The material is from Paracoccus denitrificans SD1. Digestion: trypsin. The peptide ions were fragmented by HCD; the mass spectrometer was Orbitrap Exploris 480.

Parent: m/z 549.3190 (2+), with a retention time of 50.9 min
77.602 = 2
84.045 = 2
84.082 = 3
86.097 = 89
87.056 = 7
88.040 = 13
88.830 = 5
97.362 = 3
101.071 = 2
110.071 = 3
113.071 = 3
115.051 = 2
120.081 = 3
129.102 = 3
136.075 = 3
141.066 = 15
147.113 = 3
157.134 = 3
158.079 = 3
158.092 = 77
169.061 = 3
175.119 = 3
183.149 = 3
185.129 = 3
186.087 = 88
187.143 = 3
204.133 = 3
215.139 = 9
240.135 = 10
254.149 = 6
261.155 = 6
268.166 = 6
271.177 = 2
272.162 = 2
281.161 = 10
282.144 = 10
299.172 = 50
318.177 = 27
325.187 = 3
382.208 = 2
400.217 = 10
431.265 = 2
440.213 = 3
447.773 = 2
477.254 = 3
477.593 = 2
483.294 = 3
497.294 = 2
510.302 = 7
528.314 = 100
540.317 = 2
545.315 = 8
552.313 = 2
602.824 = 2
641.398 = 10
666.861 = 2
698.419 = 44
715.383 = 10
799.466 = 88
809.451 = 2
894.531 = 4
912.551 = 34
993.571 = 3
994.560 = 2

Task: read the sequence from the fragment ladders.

Precursor (2+) at m/z 549.3190: neutral mass 1096.623 Da.

Start at 19.018 (water plus a proton) and follow the y series from the C-terminus:
y1 147.113: +128.095 = K
y2 204.133: +57.020 = G
y3 261.155: +57.022 = G
y4 318.177: +57.022 = G
y5 431.265: +113.088 = L/I
y6 528.314: +97.049 = P
y7 641.398: +113.084 = L/I
y8 698.419: +57.021 = G
y9 799.466: +101.047 = T
y10 912.551: +113.085 = L/I
From the end of the y ladder to the whole peptide (MH+): 185.08 = a gap that fits A + N, or G + Q (order open)

Stepping through the b ions from the N-terminus, beginning from a proton (1.007):
b2 186.087: +185.080 = a gap that fits A + N, or G + Q (order open)
b3 299.172: +113.085 = L/I
b4 400.217: +101.045 = T

Together the steps give [gap 185.080]LTGLPLGGGK, with each open stretch written as its mass. Read L as L or I.

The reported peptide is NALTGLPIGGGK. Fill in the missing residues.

NA accounts for the 185.080 gap (calc. 185.080).
Whole peptide: calculated 1096.624 Da, measured 1096.623.

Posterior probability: 99%
Labelled peaks: imm(K-NH3) = 84.08, imm(L/I) = 86.10, a1 = 87.06, internal-GG = 115.05, y1-H2O = 129.10, y1 = 147.11, internal-AL-CO = 157.13, a2 = 158.09, b2-NH3 = 169.06, internal-AL = 185.13, b2 = 186.09, internal-LT-CO = 187.14, y2 = 204.13, internal-LT = 215.14, internal-LTG-H2O = 254.15, y3 = 261.16, internal-GLP = 268.17, a3 = 271.18, internal-LTG = 272.16, b3-H2O = 281.16, b3-NH3 = 282.14, b3 = 299.17, y4 = 318.18, internal-PIGG = 325.19, b4-H2O = 382.21, b4 = 400.22, y5 = 431.27, b5-NH3 = 440.21, y10-H2O²⁺ = 447.77, y11-H2O²⁺ = 483.29, y6 = 528.31, precursor-H2O²⁺ = 540.32, b6-H2O = 552.31, y7 = 641.40, y8 = 698.42, y9 = 799.47, y10 = 912.55